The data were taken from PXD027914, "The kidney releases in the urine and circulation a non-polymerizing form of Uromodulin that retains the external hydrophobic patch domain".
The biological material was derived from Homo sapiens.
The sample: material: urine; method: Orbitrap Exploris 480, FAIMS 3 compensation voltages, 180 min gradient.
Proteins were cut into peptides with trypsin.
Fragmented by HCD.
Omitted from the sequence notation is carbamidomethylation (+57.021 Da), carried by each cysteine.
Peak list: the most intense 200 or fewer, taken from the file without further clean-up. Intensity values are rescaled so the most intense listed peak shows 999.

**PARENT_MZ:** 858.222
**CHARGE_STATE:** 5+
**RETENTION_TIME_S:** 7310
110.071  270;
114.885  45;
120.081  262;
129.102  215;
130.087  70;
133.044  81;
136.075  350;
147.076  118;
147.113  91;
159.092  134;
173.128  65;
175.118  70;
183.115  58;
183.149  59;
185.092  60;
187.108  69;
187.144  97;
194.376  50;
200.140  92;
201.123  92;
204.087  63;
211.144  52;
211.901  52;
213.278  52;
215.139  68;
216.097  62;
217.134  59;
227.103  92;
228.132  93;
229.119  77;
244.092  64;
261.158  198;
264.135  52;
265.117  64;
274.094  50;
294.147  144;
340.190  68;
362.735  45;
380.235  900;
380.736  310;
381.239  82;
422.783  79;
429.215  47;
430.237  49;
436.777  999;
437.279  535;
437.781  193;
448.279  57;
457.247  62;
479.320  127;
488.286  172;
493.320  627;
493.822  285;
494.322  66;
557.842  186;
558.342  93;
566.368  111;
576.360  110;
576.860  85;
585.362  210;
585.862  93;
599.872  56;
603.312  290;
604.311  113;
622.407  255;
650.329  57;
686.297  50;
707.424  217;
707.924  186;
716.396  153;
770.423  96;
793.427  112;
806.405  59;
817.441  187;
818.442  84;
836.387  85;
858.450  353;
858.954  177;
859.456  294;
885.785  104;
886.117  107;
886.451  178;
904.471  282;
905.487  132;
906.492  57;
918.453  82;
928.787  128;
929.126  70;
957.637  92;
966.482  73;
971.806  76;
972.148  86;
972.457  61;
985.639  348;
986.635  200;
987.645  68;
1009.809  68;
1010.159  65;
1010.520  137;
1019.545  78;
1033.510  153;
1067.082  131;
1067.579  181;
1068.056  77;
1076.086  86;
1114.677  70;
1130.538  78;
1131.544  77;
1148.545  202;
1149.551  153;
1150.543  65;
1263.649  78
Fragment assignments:
ion	m/z
y1 +K	147.113
y2 +N	261.158
y4 +NL	488.286
y5 +D	603.312
y6 +I	716.396
y7 +T	817.441
y8 +S	904.471
y9 +E	1033.510
y10 +D	1148.545
b6	622.407
b7²⁺ +H	380.235
b8²⁺ +L	436.777
b9 +I	985.639
b9²⁺	493.320
b11²⁺ +PS	585.362
b13²⁺ +PF	707.424
y1-H2O	129.102
y1-NH3	130.087
y10-H2O	1130.538
b11-H2O²⁺	576.360
a9	957.637
internal-IP-CO	183.149
internal-PS	185.092
internal-TI-CO	187.144
internal-EV-CO	201.123
internal-IP	211.144
internal-TI	215.139
internal-NE-CO	216.097
internal-PE	227.103
internal-EV	229.119
internal-NE	244.092
internal-PSPF	429.215
imm. H	110.071
imm. F	120.081
imm. W	159.092
b7²⁺ isotope	380.736
b7²⁺ 2nd isotope	381.239
b8²⁺ isotope	437.279
b8²⁺ 2nd isotope	437.781
b9²⁺ isotope	493.822
b9²⁺ 2nd isotope	494.322
b11-H2O²⁺ isotope	576.860
b11²⁺ isotope	585.862
y5 isotope	604.311
b13²⁺ isotope	707.924
y7 isotope	818.442
b9 isotope	986.635
b9 2nd isotope	987.645
y10-H2O isotope	1131.544
y10 isotope	1149.551
Proposed sequence: RGVPVLHLIPSPFPEVWHTM[Oxidation]DDNEENLDESTIDNLNK
Estimated confidence: 90%
Mods: oxidation on M20; Molecular formula: C188H288N50O63S; Monoisotopic mass: 4286.0590 Da; Share of listed intensity explained: 62%; Cleavages seen: 15 of 36; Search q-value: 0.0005